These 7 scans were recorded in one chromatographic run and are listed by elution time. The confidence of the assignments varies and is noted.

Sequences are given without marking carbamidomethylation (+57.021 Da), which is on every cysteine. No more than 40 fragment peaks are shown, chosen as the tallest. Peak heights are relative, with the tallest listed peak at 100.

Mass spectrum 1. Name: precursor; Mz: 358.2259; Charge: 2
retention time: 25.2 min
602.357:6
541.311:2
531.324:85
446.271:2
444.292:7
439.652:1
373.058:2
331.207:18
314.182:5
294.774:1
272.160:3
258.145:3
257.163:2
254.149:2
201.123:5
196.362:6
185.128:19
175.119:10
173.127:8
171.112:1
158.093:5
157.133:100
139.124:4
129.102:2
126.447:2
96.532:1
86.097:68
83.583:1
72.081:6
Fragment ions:
157.133 a2
531.324 y5
86.097 imm L/I
185.128 b2
331.207 y3
175.119 y1
173.127 IS-CO internal
444.292 y4
72.081 imm V
314.182 y3-NH3
201.123 IS internal
158.093 y1-NH3
272.160 b3
258.145 SLG internal
254.149 b3-H2O
257.163 y2-NH3
171.112 LG internal
Proposed sequence: AISLGVR (confidence 70%)

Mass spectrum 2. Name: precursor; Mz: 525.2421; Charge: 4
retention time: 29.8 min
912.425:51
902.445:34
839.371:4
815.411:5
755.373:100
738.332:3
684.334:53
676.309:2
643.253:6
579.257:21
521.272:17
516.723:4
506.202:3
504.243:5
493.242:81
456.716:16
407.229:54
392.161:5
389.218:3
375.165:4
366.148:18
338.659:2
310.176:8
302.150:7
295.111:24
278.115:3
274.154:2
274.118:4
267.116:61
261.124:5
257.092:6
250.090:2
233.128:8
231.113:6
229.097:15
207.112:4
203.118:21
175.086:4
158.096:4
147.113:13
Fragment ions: nothing assigned
Proposed sequence: no reliable match

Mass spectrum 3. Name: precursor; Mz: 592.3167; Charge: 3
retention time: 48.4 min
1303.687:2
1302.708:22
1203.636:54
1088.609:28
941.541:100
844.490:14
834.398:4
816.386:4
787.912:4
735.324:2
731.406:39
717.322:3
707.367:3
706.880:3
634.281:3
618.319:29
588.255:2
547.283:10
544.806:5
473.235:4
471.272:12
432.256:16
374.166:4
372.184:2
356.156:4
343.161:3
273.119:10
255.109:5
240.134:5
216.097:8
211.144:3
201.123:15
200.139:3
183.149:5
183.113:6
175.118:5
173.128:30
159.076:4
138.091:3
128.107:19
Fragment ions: nothing assigned
Proposed sequence: none found

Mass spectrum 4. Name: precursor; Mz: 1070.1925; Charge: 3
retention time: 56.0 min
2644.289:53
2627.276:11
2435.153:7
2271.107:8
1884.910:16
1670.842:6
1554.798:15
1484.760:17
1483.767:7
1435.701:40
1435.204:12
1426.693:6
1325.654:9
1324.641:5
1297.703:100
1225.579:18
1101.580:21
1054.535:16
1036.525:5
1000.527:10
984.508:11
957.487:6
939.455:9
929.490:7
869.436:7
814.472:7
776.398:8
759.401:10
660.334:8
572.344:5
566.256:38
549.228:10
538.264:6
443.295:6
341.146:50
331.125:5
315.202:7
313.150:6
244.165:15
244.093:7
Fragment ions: nothing assigned
Proposed sequence: not identified

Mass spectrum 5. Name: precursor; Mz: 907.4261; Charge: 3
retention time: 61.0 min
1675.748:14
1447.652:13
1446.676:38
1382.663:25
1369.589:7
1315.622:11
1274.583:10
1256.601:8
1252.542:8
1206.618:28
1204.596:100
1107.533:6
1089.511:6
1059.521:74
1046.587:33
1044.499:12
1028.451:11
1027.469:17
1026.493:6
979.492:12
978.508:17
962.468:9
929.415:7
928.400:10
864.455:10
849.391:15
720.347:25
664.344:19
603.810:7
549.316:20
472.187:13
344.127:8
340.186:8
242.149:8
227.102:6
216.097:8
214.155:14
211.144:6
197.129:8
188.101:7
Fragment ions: nothing assigned
Proposed sequence: unknown

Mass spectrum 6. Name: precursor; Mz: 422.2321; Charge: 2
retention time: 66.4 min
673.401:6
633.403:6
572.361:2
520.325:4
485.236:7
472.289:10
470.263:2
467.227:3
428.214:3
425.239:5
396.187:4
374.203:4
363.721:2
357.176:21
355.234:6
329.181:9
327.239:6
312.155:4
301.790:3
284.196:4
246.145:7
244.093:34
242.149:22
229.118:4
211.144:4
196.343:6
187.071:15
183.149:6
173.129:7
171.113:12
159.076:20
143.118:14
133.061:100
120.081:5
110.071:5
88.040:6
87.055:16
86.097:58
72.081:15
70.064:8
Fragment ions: nothing assigned
Proposed sequence: no confident match

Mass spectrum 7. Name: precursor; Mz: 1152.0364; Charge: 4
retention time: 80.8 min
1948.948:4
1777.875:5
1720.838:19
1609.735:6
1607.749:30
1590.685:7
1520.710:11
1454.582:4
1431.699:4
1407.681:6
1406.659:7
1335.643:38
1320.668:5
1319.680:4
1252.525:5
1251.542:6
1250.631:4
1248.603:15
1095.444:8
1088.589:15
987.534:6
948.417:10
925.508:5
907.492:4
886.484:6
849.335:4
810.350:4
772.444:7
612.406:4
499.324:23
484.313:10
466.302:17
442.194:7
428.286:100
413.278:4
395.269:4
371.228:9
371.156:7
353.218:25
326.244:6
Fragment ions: nothing assigned
Proposed sequence: no confident match

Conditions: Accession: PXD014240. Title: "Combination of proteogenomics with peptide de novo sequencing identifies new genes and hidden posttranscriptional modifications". The sample material stems from Sordaria macrospora. The proteins were cleaved with trypsin.